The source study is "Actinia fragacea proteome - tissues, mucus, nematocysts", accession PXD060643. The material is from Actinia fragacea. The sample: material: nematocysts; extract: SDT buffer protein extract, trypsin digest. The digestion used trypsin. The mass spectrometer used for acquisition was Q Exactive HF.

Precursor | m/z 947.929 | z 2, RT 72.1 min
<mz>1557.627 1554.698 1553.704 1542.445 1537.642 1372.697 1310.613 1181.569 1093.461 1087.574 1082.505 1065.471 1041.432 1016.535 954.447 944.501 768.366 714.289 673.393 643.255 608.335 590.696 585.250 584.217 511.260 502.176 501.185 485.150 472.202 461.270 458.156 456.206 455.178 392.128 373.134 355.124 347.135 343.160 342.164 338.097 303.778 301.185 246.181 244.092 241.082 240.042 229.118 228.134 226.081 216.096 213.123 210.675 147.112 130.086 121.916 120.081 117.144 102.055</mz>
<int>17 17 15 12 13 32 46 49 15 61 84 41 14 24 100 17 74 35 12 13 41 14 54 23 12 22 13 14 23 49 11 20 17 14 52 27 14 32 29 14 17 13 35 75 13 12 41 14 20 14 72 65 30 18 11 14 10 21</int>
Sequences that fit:
1. [Acetyl]-AVENEEVQWC[Carbamidomethyl]FSQVK | 90%
Modifications: acetylation on the N-terminus and carbamidomethylation on C10 | Chemical formula: C83H123N21O28S | Calculated monoisotopic mass: 1893.8567 Da | Matched intensity: 69% | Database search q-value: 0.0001 | Source protein: Serine/threonine-protein phosphatase 2A 55 kDa regulatory subunit B (LOC116298667, A0A6P8I6U5) | Observed mass: 1893.843 Da
Annotated peaks:
* 102.055 = E immonium
* 120.081 = F immonium
* 130.086 = y1-NH3
* 147.112 = y1
* 213.123 = b2
* 216.096 = internal SQ
* 226.081 = internal EN-H2O
* 228.134 = internal VQ
* 229.118 = internal VE
* 244.092 = internal EN
* 246.181 = y2
* 342.164 = b3
* 343.160 = internal VEN
* 355.124 = internal ENE-H2O
* 373.134 = internal ENE
* 456.206 = b4
* 461.270 = y4
* 472.202 = internal VENE
* 502.176 = internal ENEE
* 585.250 = b5
* 608.335 = y5
* 714.289 = b6
* 768.366 = y6
* 954.447 = y7
* 1065.471 = y8-NH3
* 1082.505 = y8
* 1181.569 = y9
* 1310.613 = y10
* 1553.704 = y12
* 1554.698 = y12+i